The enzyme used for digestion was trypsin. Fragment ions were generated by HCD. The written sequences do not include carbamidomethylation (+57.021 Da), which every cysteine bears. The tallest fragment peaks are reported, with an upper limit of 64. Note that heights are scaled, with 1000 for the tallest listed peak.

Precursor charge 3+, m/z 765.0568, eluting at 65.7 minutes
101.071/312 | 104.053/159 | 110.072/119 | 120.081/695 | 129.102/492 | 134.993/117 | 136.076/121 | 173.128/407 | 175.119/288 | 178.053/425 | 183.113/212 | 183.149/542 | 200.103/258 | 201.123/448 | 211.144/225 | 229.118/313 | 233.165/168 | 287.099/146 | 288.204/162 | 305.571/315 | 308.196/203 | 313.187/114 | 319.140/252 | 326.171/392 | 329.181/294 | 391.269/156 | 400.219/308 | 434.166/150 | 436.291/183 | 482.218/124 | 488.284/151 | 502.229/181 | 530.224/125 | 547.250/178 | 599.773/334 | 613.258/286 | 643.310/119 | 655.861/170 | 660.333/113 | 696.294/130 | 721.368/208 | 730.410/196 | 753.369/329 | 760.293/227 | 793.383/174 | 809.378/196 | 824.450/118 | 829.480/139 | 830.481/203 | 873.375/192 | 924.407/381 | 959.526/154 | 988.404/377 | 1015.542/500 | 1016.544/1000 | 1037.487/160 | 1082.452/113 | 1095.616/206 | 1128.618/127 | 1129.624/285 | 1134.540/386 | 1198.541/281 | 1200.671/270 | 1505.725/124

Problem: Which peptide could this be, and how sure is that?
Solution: LDGNFLKPPIPLDLM(ox)MCFR (fairly confident, 95%)

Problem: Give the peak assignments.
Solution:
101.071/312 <none> | 104.053/159 <Imm-M> | 110.072/119 <none> | 120.081/695 <Imm-F> | 129.102/492 <none> | 134.993/117 <none> | 136.076/121 <none> | 173.128/407 <none> | 175.119/288 <y1> | 178.053/425 <none> | 183.113/212 <none> | 183.149/542 <none> | 200.103/258 <none> | 201.123/448 <a2> | 211.144/225 <none> | 229.118/313 <b2> | 233.165/168 <none> | 287.099/146 <int. DGN> | 288.204/162 <none> | 305.571/315 <none> | 308.196/203 <int. PPI> | 313.187/114 <none> | 319.140/252 <int. GNF> | 326.171/392 <int. PLD> | 329.181/294 <none> | 391.269/156 <none> | 400.219/308 <none> | 434.166/150 <int. DGNF> | 436.291/183 <int. LKPP> | 482.218/124 <y3> | 488.284/151 <none> | 502.229/181 <none> | 530.224/125 <b5-NH3> | 547.250/178 <b5> | 599.773/334 <y9²⁺> | 613.258/286 <y4> | 643.310/119 <b6-NH3> | 655.861/170 <none> | 660.333/113 <b6> | 696.294/130 <y5-CH4SO> | 721.368/208 <y12-CH4SO²⁺> | 730.410/196 <none> | 753.369/329 <y12²⁺> | 760.293/227 <y5> | 793.383/174 <none> | 809.378/196 <y6-CH4SO> | 824.450/118 <none> | 829.480/139 <none> | 830.481/203 <none> | 873.375/192 <y6> | 924.407/381 <y7-CH4SO> | 959.526/154 <none> | 988.404/377 <y7> | 1015.542/500 <none> | 1016.544/1000 <none> | 1037.487/160 <y8-CH4SO> | 1082.452/113 <none> | 1095.616/206 <b10> | 1128.618/127 <none> | 1129.624/285 <none> | 1134.540/386 <y9-CH4SO> | 1198.541/281 <y9> | 1200.671/270 <none> | 1505.725/124 <y12>

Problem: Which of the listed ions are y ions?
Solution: y1, y3, y4, y5, y6, y7, y9 and y12.

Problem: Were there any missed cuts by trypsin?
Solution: Missed cleavages: none.

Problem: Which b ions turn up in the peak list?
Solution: b2, b5, b6 and b10.